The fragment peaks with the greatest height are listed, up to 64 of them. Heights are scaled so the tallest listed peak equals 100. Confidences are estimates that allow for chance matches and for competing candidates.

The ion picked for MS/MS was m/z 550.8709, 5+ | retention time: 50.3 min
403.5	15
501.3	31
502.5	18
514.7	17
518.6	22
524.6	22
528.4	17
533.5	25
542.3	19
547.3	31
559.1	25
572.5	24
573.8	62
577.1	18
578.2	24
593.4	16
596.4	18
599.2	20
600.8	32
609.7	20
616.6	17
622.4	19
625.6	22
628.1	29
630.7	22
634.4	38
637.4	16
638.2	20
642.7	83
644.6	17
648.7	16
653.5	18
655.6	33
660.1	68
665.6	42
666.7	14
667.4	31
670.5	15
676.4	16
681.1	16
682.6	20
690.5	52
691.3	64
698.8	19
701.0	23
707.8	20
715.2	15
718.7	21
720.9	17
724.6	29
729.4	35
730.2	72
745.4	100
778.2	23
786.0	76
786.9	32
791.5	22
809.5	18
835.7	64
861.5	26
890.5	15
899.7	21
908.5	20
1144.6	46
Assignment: C[Carbamidomethyl]GDSVYAAEKVIGAGKPWHKNC[Carbamidomethyl]FR (prob. 99%)
Elemental formula: C121H184N36O34S2 | Theoretical neutral mass: 2749.3217 Da | Error: -1.3 ppm | Backbone bonds with an ion: 11 of 23 | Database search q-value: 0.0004 | From protein: Cysteine and glycine-rich protein 2 (CSRP2, A0A6J0UGQ3) | Neutral mass: 2749.318 Da
Explained peaks:
* 524.6 = y(13)+++ or y(7)++
* 547.3 = parent-H2O^5
* 596.4 = y(4)
* 665.6 = y(10)++
* 690.5 = y(18)+++
* 701.0 = y(11)++
* 724.6 = y(5)
* 729.4 = y(12)++
* 786.0 = y(13)++
* 835.7 = y(14)++
* 861.5 = y(6)
* 899.7 = y(15)++
* 1144.6 = y(8)

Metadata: Source species: Pogona vitticeps. For digestion, trypsin was used. Measured on Orbitrap Fusion Lumos. Fragment masses are of low resolution, good to about 0.5 m/z.